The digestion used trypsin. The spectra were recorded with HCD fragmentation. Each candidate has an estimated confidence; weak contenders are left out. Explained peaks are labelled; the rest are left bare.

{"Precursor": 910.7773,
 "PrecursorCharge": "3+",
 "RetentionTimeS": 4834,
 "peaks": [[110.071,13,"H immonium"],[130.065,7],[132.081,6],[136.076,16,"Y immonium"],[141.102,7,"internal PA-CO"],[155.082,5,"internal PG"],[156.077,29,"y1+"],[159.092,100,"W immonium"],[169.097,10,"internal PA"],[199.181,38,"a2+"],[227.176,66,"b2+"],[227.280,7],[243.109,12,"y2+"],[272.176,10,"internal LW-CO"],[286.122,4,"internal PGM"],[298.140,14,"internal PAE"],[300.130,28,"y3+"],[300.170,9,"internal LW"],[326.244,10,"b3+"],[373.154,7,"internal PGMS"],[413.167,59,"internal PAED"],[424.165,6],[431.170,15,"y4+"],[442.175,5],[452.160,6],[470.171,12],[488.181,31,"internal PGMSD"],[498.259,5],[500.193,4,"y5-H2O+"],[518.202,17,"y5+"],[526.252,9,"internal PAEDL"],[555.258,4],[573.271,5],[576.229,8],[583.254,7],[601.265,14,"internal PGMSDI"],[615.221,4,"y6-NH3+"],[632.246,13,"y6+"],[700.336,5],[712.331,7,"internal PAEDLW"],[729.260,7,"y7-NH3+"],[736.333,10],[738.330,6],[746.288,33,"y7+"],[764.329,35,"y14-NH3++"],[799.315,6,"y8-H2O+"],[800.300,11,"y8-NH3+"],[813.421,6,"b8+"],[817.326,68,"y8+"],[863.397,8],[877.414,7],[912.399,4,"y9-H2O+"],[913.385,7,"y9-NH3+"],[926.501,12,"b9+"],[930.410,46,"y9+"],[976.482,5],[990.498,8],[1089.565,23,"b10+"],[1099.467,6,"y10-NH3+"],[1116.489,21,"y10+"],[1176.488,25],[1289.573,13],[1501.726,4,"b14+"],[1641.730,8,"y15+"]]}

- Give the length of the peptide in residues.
  Its length is 25 residues.

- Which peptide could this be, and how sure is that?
  IIVPGMSDIYPAEDLWLANNSMGSH (prob. 90%)

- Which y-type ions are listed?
  y1, y2, y3, y4, y5, y6, y7, y8, y9, y10 and y15.

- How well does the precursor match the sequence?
  The calculated m/z is 910.7683, so the error is +9.9 ppm.